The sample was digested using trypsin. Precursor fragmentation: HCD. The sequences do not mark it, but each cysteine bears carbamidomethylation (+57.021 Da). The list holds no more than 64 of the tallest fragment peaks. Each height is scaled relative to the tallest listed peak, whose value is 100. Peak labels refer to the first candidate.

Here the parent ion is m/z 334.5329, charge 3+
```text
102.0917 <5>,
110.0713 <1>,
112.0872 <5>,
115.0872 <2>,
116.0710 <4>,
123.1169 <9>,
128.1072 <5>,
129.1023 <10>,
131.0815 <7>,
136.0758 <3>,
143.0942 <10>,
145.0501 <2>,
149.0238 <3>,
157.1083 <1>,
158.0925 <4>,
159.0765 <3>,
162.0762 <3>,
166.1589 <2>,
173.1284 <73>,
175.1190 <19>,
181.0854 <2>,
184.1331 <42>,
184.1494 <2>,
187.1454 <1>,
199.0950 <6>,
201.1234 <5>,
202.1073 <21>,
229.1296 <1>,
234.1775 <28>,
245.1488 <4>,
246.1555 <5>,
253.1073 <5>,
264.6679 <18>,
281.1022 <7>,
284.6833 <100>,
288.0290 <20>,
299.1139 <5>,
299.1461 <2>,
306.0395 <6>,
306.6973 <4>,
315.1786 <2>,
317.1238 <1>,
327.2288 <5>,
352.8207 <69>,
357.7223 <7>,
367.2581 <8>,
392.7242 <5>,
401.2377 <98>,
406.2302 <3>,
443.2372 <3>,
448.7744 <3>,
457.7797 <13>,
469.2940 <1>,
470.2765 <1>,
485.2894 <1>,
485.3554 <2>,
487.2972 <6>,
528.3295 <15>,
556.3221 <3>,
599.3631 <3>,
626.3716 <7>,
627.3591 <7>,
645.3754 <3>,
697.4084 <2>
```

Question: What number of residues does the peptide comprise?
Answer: The peptide is 9 residues long.

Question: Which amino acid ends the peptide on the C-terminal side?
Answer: R, that is, arginine.

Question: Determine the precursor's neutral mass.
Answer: (m/z − 1.00728) × 3 = 1000.577 Da.

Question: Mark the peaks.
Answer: 175.1190 y1; 246.1555 y2; 487.2972 y4; 357.7223 y6(2+); 401.2377 y7(2+); 457.7797 y8(2+); 201.1234 b2; 157.1083 y1-H2O; 158.0925 y1-NH3; 229.1296 y2-NH3; 470.2765 y4-NH3; 626.3716 y5-NH3; 697.4084 y6-NH3; 392.7242 y7-NH3(2+); 448.7744 y8-H2O(2+); 173.1284 a2; 315.1786 int SAR; 443.2372 int SARQ; 112.0872 immonium R-NH3

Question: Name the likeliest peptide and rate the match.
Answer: SLSARQLAR - 0.99

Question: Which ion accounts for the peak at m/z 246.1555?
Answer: The signal at m/z 246.1555 corresponds to y2, namely the last 2 residues (AR), charge 1+.

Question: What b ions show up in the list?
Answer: b2.

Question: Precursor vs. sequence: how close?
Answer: The calculated value is m/z 334.5332, and the resulting error is -0.9 ppm.